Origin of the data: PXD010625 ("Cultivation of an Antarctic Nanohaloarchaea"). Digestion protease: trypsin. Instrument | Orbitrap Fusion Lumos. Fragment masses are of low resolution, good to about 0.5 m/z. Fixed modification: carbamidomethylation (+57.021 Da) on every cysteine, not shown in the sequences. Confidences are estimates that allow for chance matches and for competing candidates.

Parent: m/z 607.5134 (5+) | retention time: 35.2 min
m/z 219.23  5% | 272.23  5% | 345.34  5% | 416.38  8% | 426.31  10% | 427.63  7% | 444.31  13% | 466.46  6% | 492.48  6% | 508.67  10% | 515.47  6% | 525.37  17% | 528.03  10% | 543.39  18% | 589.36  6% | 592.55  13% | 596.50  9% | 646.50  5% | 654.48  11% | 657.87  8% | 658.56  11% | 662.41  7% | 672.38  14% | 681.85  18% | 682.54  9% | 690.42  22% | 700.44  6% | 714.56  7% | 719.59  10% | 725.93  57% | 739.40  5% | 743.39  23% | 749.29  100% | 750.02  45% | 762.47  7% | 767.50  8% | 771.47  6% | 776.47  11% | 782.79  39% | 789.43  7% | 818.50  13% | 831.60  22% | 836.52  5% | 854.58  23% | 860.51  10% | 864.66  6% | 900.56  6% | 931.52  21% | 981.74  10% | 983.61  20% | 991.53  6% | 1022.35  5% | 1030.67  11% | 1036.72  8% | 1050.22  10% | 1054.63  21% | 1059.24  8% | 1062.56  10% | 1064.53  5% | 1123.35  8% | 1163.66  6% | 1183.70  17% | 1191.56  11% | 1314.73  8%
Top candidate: TADGVVFVAMSRPSSTLMEAESIEKLHK
Confidence: 99%
Chemical formula: C131H217N35O43S2
Monoisotopic mass: 3032.5311 Da
Precursor error: -0.2 ppm
Intensity explained: 52%
Measured neutral mass: 3032.531 Da
Fragment matches:
m/z 219.23  5% ? | 272.23  5% b6^2+ | 345.34  5% b4 | 416.38  8% ? | 426.31  10% b5-H2O | 427.63  7% ? | 444.31  13% b5 | 466.46  6% ? | 492.48  6% y8^2+ | 508.67  10% ? | 515.47  6% ? | 525.37  17% y4 | 528.03  10% y9^2+ | 543.39  18% b6 | 589.36  6% ? | 592.55  13% y10^2+ | 596.50  9% ? | 646.50  5% ? | 654.48  11% y5 | 657.87  8% ? | 658.56  11% ? | 662.41  7% a7 | 672.38  14% b7-H2O | 681.85  18% y18^3+ | 682.54  9% ? | 690.42  22% b7 | 700.44  6% ? | 714.56  7% y12^2+ | 719.59  10% ? | 725.93  57% ? | 739.40  5% ? | 743.39  23% ? | 749.29  100% y20^3+ | 750.02  45% ? | 762.47  7% ? | 767.50  8% y6 | 771.47  6% b8-H2O | 776.47  11% ? | 782.79  39% ? | 789.43  7% b8 | 818.50  13% ? | 831.60  22% ? | 836.52  5% y7-H2O | 854.58  23% y7 | 860.51  10% b9 or b17^2+ | 864.66  6% ? | 900.56  6% y16^2+ | 931.52  21% ? | 981.74  10% b19-H2O^2+ | 983.61  20% y8 | 991.53  6% b10 | 1022.35  5% y18^2+ | 1030.67  11% ? | 1036.72  8% y9-H2O | 1050.22  10% ? | 1054.63  21% y9 | 1059.24  8% ? | 1062.56  10% ? | 1064.53  5% ? | 1123.35  8% y20^2+ | 1163.66  6% y21-H2O^2+ | 1183.70  17% y10 | 1191.56  11% ? | 1314.73  8% y11